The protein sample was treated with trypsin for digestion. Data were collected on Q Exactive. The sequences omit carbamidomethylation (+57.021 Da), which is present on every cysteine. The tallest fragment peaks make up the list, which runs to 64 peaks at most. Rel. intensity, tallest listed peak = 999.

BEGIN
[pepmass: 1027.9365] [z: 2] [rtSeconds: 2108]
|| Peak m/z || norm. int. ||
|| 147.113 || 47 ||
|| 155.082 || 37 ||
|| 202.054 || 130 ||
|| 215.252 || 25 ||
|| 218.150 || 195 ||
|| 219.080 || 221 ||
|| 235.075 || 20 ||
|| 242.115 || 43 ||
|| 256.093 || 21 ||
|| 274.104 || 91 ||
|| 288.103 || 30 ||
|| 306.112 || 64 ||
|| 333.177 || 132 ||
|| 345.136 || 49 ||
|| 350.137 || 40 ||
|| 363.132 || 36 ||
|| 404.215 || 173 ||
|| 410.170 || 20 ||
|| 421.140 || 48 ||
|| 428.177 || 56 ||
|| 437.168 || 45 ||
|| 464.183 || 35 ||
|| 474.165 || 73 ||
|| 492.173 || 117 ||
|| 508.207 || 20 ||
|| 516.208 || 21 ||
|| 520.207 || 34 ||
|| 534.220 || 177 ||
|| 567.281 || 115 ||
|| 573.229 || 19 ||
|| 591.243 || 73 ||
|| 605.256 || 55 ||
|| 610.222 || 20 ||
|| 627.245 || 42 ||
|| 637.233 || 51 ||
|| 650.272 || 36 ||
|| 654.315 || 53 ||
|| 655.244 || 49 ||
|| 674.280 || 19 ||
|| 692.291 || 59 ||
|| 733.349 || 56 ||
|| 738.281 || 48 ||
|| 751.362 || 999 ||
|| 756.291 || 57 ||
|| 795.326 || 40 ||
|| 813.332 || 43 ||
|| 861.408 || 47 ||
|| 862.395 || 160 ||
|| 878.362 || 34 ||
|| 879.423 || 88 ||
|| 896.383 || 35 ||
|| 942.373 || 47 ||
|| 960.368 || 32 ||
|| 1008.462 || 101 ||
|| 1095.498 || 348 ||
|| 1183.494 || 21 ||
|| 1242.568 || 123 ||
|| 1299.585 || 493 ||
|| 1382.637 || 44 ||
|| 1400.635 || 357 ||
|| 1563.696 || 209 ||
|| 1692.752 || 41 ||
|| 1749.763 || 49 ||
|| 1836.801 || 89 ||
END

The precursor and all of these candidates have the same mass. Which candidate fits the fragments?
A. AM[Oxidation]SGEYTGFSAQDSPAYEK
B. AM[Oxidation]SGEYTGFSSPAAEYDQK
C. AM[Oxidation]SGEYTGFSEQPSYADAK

C

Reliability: almost certain
What each peak is:
y1 147.113
b2-CH4SO 155.082
y2 218.150
b2 219.080
int M[Oxidation]S 235.075
b3-CH4SO 242.115
int SGE-H2O 256.093
int SGE 274.104
b3-H2O 288.103
b3 306.112
y3 333.177
int GEY 350.137
b4 363.132
y4 404.215
int M[Oxidation]SGE 421.140
b5-CH4SO 428.177
int SGEY 437.168
a5 464.183
b5-H2O 474.165
b5 492.173
int PSYAD 534.220
y5 567.281
b6-CH4SO 591.243
int PSYADA 605.256
a6 627.245
b6-H2O 637.233
y6 654.315
b6 655.244
b7-CH4SO 692.291
y7-H2O 733.349
b7-H2O 738.281
y7 751.362
b7 756.291
y8-H2O 861.408
y8-NH3 862.395
y8 879.423
b9-CH4SO 896.383
b9-H2O 942.373
b9 960.368
y9 1008.462
y10 1095.498
y11 1242.568
y12 1299.585
y13-H2O 1382.637
y13 1400.635
y14 1563.696
y15 1692.752
y16 1749.763
y17 1836.801